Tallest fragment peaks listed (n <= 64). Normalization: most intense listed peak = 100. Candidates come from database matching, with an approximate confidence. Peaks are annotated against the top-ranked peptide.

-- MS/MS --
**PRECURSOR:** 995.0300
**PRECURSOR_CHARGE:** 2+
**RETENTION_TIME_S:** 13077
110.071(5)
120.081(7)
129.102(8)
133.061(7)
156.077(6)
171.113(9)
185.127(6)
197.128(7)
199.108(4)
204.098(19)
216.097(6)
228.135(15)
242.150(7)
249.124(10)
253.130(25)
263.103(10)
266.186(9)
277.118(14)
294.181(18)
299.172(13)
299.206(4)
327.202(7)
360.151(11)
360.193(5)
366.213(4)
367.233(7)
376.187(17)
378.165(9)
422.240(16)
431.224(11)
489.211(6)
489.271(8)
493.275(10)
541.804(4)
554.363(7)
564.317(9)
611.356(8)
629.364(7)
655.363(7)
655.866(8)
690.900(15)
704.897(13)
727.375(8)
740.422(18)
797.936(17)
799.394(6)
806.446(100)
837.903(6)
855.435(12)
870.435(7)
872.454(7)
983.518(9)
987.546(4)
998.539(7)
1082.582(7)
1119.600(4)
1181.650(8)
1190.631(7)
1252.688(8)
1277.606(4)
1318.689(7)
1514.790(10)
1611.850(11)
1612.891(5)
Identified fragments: 133.061 -> y1 +N; 204.098 -> y2 +A; 360.193 -> y4 +GV; 431.224 -> y5 +A; 629.364 -> y7 +VV; 1119.600 -> y11; 1190.631 -> y12 +A; 1318.689 -> y13 +Q; 806.446 -> y16^2 +PPV; 277.118 -> b2 +EF; 378.165 -> b3 +T; 799.394 -> b7; 870.435 -> b8 +A; 740.422 -> y8-17; 797.936 -> y16-17^2; 360.151 -> b3-18; 1611.850 -> b15-18; 249.124 -> a2; 171.113 -> internal VA; 197.128 -> internal PV; 199.108 -> internal TP; 228.135 -> internal VQ; 294.181 -> internal PPV; 299.172 -> internal VQA; 327.202 -> internal VVAG; 422.240 -> internal PPVQ; 493.275 -> internal PPVQA; 564.317 -> internal PPVQAA; 120.081 -> F immonium
ID: EFTPPVQAAYQKVVAGVAN, 0.99
Modifications: none | Molecular formula: C91H141N23O27 | Calculated mass: 1988.0367 Da | Precursor mass error: +4.4 ppm | Share of listed intensity explained: 58% | Bond coverage: 10 of 18 | From protein: Hemoglobin subunit beta (HBB, P68871) | Position in protein: 122-140 | Taxon: Homo sapiens | Precursor neutral mass: 1988.045 Da

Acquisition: The origin of the sample is Homo sapiens. Recorded for this sample: material: formalin-fixed paraffin-embedded tumor tissue; clinical group: diffuse large B-cell lymphoma; mixed: patient tumor and super-SILAC cell line standard; extract: tryptic peptides, strong anion exchange fractionation. Precursors were fragmented using HCD.